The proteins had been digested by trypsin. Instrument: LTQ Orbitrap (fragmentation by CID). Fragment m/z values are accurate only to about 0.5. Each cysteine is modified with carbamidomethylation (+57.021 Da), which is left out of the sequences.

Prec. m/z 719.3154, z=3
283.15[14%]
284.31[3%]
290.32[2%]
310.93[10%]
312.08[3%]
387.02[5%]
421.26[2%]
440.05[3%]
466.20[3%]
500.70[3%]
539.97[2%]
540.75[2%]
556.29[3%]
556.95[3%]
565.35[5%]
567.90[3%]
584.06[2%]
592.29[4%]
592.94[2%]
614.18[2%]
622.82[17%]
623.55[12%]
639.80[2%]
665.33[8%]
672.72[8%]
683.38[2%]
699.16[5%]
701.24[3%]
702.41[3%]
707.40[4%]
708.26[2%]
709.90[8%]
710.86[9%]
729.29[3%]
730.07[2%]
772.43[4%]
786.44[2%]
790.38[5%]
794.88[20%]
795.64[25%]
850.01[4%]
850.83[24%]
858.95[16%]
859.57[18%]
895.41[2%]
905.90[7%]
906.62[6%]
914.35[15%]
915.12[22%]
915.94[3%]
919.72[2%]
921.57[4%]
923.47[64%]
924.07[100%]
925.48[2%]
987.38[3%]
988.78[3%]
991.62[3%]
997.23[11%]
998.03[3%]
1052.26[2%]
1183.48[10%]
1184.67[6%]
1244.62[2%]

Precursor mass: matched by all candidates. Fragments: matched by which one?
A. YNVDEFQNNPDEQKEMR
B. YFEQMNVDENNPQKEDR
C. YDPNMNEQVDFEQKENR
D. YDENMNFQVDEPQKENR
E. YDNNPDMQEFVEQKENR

Pick B, YFEQMNVDENNPQKEDR. Counting the matched b and y ions gives 3 for A, 18 for B, 3 for C, 3 for D and 3 for E.

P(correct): 99%
Fragment assignments:
mz,ion
923.47,y15²⁺
794.88,y13²⁺
622.82,y10²⁺
858.95,y14²⁺
914.35,y15-H2O²⁺
283.15,a2
997.23,y16²⁺
310.93,b2
672.72,y11²⁺
565.35,y9²⁺
699.16,b5
772.43,y6
500.70,y8²⁺
729.29,y12²⁺
440.05,b3
991.62,b16²⁺
895.41,b7-NH3
1244.62,y10
290.32,y2